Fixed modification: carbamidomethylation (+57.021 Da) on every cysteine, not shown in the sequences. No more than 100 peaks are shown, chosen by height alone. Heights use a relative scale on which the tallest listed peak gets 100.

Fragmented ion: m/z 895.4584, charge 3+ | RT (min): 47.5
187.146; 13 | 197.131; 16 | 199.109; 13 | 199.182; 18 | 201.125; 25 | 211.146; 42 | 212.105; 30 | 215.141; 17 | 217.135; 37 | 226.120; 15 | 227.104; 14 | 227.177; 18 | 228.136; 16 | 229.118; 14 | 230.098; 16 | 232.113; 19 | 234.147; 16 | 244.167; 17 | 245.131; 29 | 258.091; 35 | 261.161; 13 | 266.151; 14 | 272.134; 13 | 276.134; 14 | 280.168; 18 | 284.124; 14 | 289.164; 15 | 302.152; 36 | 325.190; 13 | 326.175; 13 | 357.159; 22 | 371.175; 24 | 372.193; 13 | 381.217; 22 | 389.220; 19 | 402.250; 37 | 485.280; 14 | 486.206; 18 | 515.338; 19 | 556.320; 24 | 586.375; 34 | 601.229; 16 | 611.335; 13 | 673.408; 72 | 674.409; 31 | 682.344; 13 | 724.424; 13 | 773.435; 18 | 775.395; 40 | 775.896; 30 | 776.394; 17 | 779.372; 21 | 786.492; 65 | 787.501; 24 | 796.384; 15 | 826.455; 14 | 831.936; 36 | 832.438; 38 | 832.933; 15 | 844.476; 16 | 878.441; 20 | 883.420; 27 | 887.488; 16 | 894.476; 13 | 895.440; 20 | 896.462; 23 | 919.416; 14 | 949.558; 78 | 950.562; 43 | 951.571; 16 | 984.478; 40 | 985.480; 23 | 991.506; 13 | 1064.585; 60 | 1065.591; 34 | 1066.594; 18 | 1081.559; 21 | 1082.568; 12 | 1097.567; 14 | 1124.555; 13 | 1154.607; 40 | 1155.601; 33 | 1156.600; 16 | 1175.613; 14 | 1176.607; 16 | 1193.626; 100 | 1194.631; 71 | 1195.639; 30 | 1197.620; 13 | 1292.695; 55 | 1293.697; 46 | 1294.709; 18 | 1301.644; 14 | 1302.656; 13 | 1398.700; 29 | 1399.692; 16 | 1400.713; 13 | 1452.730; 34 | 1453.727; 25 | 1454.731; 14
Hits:
* QFLLAAEAVDDIPFGITSNSDVFSK - confident
Mods: none
Molecular formula: C122H186N28O40
Theoretical neutral mass: 2683.3381 Da
Matched intensity: 16%
Cleavages seen: 13 of 24
From protein: Protein disulfide-isomerase (P4hb, P04785)
Organism: Rattus norvegicus
Neutral mass: 2683.353 Da
Order not fixed by the main ion series: Q1-F2, L4-E7, V9-I12, F14-G15, S20-V22, S24-K25
Fragment matches: y2 234.147; b2 276.134; b3-17 372.193; y3 381.217; b3 389.220; b4-17 485.280; b5-17 556.320; y6 682.344; b7 773.435; y7-17 779.372; y7 796.384; b8-18 826.455; b8 844.476; y8 883.420; y9 984.478; y9 isotope 985.480; y10 1097.567; y12 1301.644; y12 isotope 1302.656; y13 1398.700; y13 isotope 1399.692

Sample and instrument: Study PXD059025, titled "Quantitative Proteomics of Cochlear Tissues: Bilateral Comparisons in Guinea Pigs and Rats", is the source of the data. The study covers Rattus norvegicus and Cavia porcellus. Sample details: run type: fraction series; material: cochlea (whole tissue); health: healthy; extract: SDS-PAGE in-gel trypsin digest; fraction: gel slice 4. Proteins were proteolysed with trypsin. Run on Q Exactive, fragmented with HCD.